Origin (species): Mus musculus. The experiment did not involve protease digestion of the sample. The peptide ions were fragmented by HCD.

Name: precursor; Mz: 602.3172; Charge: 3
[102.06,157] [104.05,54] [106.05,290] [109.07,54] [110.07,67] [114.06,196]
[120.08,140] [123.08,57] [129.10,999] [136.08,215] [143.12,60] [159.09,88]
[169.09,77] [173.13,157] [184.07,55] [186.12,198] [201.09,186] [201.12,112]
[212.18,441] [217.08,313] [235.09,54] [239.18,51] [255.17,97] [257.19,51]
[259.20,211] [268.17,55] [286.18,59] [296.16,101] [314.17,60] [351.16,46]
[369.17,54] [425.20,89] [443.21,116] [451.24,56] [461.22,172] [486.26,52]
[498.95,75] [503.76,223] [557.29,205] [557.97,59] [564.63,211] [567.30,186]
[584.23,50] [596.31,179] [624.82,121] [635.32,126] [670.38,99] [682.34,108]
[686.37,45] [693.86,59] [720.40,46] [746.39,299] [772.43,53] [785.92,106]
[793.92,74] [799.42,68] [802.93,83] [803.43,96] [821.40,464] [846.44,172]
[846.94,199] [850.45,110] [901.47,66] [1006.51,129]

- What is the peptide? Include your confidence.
  (ac)-ASLKDLEGKWRLMES
Confidence: 0.99

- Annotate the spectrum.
  106.05 (y1), 235.09 (y2), 635.32 (y5), 821.40 (y6), 1006.51 (y8), 503.76 (y8^2), 624.82 (y10^2), 682.34 (y11^2), 746.39 (y12^2), 802.93 (y13^2), 846.44 (y14^2), 564.63 (y14^3), 114.06 (b1), 201.09 (b2), 314.17 (b3), 557.29 (b5), 670.38 (b6), 799.42 (b7), 720.40 (b12^2), 785.92 (b13^2), 850.45 (b14^2), 217.08 (y2-H2O), 793.92 (y13-H2O^2), 296.16 (b3-H2O), 286.18 (a3), 596.31 (precursor-H2O^3), 173.13 (internal-SL-CO), 186.12 (internal-GK), 201.12 (internal-SL), 486.26 (internal-KDLE), 102.06 (Imm-E), 104.05 (Imm-M), 159.09 (Imm-W), 803.43 (y13^2 iso1), 846.94 (y14^2 iso1)